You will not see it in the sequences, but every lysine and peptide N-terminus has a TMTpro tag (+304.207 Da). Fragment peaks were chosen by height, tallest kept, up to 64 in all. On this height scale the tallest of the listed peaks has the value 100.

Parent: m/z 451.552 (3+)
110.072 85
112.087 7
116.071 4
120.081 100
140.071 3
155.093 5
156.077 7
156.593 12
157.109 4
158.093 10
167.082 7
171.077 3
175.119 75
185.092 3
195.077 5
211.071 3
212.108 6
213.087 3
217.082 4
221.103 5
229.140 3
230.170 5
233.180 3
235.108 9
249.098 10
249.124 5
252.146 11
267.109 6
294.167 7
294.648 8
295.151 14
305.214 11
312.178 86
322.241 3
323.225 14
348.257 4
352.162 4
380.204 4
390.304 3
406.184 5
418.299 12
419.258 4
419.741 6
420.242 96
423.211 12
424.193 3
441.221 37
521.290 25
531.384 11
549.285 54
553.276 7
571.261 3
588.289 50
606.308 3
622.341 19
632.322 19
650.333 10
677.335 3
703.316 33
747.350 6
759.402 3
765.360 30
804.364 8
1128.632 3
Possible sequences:
  DQ[Deamidated]TDFEHR, probability 99%
Elemental formula: C51[13C]7H86N14[15N]2O21
Theoretical neutral mass: 1351.6329 Da
Share of listed intensity explained: 84%
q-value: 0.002
Source protein: ATP-dependent 6-phosphofructokinase, muscle type (PFKM, P08237)
Residues: 728-735
Taxon: Homo sapiens
Precursor neutral mass: 1351.634 Da
Matched peaks:
110.072 85 immonium H
112.087 7 immonium R-NH3
116.071 4 ?
120.081 100 immonium F
140.071 3 ?
155.093 5 ?
156.077 7 ?
156.593 12 y2++
157.109 4 y1-H2O
158.093 10 y1-NH3
167.082 7 ?
171.077 3 ?
175.119 75 y1
185.092 3 ?
195.077 5 ?
211.071 3 ?
212.108 6 y3-H2O++
213.087 3 ?
217.082 4 internal TD
221.103 5 ?
229.140 3 ?
230.170 5 ?
233.180 3 ?
235.108 9 y5+++
249.098 10 internal EH-H2O
249.124 5 ?
252.146 11 ?
267.109 6 internal EH
294.167 7 y2-H2O
294.648 8 y4++
295.151 14 y2-NH3
305.214 11 intact tag
312.178 86 y2
322.241 3 ?
323.225 14 ?
348.257 4 ?
352.162 4 y5++
380.204 4 ?
390.304 3 ?
406.184 5 ?
418.299 12 ?
419.258 4 ?
419.741 6 ?
420.242 96 b1
423.211 12 y3-H2O
424.193 3 y3-NH3
441.221 37 y3
521.290 25 a2
531.384 11 ?
549.285 54 b2
553.276 7 ?
571.261 3 y4-NH3
588.289 50 y4
606.308 3 ?
622.341 19 a3
632.322 19 b3-H2O
650.333 10 b3
677.335 3 ?
703.316 33 y5
747.350 6 b4-H2O
759.402 3 ?
765.360 30 b4
804.364 8 y6
1128.632 3 ?

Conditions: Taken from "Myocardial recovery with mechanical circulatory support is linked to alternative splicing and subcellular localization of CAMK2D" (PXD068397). Taxon: Homo sapiens. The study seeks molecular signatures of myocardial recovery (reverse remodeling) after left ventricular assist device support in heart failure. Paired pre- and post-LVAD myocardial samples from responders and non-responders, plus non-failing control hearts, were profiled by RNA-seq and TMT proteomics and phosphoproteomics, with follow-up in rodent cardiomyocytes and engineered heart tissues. Digest: trypsin. These spectra were measured on Q Exactive HF-X. Multiply charged fragments may be listed at their singly charged m/z, since the data were charge-deconvoluted.